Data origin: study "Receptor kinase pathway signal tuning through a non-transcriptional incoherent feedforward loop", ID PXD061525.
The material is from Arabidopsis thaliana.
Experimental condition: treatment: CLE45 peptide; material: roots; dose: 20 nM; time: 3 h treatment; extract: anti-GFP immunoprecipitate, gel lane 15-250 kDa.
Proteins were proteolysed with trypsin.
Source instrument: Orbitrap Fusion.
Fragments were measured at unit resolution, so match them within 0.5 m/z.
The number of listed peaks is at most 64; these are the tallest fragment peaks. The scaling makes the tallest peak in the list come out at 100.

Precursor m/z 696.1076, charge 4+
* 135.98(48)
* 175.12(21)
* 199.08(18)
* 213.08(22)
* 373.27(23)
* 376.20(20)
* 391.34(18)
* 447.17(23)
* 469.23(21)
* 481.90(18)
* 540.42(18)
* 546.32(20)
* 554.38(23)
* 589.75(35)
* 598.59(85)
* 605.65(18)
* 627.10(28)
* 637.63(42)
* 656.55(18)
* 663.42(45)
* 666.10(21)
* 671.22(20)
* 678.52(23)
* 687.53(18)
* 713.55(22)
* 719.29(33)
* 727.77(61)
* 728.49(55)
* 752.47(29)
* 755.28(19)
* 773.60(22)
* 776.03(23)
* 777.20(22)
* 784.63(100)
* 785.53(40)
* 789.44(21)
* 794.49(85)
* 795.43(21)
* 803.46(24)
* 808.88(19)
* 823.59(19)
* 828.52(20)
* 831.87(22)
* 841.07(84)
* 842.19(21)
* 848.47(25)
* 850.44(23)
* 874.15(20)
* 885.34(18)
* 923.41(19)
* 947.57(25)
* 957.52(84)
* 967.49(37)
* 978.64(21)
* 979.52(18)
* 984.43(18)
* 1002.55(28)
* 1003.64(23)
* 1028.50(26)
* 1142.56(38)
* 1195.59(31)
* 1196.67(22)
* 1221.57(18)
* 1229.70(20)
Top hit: FDLAVQDVNVLLGSDPNHKDAGEISK
Conf.: 0.99
PTMs: none | Calculated monoisotopic mass: 2780.3981 Da | Error: +1.2 ppm | Backbone bonds with an ion: 12 of 25 | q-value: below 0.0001 | Protein's organism: Arabidopsis thaliana | Residues the ladder does not order: F1-L3, Q6-D7, G13-D15, P16-N17, H18-K19, D20-K26
Explained peaks: 719.29 y(7), 984.43 y(9), 1195.59 y(11), 598.59 y(11) 2+, 727.77 y(14) 2+, 784.63 y(15) 2+, 841.07 y(16) 2+, 947.57 y(18) 2+, 376.20 b(3), 447.17 b(4), 546.32 b(5), 789.44 b(7), 1002.55 b(9)